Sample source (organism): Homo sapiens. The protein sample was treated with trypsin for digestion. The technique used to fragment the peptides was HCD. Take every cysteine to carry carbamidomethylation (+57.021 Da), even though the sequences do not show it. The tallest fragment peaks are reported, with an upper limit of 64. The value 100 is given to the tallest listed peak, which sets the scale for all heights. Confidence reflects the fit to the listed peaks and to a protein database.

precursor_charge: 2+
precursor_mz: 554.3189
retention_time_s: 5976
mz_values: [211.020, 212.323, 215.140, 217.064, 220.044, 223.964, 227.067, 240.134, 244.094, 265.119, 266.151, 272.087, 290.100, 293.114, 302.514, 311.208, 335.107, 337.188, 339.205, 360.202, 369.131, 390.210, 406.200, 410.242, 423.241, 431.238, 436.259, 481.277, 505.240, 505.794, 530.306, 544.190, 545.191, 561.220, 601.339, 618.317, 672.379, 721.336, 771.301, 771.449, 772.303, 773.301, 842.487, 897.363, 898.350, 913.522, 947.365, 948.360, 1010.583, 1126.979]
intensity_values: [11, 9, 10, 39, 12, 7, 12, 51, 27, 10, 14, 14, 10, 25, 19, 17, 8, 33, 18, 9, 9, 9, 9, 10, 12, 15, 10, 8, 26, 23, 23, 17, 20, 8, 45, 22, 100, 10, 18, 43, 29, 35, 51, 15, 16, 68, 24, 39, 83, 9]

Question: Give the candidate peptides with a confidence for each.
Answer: {"PPAAVAAVAGGAR": 0.99}

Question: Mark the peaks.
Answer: y8 = 672.379 | y12 = 1010.583 | y11 = 913.522 | y10 = 842.487 | internal-PAA = 240.134 | y7 = 601.339 | y9 = 771.449 | b4 = 337.188 | y12++ = 505.794 | y6 = 530.306 | internal-PAAV = 339.205 | y5 = 431.238 | b3 = 266.151 | b5 = 436.259 | internal-PAAVA = 410.242 | y4 = 360.202 | internal-PAAVAA = 481.277

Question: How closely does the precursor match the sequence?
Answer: That is an error of +3.3 ppm, since the calculated m/z is 554.3171.